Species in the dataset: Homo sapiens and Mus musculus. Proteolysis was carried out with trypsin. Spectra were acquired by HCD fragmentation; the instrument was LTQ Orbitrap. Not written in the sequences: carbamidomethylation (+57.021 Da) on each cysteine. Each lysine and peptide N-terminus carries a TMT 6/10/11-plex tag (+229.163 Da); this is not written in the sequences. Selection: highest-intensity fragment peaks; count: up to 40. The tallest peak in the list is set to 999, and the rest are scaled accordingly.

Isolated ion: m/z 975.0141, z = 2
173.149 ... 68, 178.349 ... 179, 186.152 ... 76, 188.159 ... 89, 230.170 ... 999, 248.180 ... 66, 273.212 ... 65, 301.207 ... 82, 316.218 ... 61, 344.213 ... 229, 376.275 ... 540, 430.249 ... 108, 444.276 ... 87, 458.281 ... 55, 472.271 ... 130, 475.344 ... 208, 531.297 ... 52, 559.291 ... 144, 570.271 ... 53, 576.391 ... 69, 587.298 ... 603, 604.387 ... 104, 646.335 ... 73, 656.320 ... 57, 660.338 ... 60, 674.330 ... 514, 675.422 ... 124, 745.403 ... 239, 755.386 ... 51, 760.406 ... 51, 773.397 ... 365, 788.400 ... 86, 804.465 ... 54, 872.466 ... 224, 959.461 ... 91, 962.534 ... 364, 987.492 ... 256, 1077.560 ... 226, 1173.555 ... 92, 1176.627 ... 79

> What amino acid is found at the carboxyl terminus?
Lysine, written K.

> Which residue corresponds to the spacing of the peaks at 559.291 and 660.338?
A gap of 101.047 fits threonine (T), residue mass 101.048.

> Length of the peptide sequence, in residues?
It has 14 residues.

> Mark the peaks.
y1 +K 376.28; y3 +SL 576.39; b1 +A 301.21; b2 +E 430.25; b3 +E 559.29; b4 +T 660.34; b5 +Q 788.40; b7 +GN 959.46; b9 +VD 1173.56; a1 273.21; a3 531.30; a5 760.41; tag ion 230.17

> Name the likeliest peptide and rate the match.
1. AEETQGNVDEASLK [almost certain, 98%]
Probable second peptide in the scan: NQDSVVNGTEAEVK (2+), giving b2 472.27; y2 475.34; b3 587.30; y3 604.39; b4 674.33; y4 675.42; b5 773.40; y5 804.47; b6 872.47; y7 962.53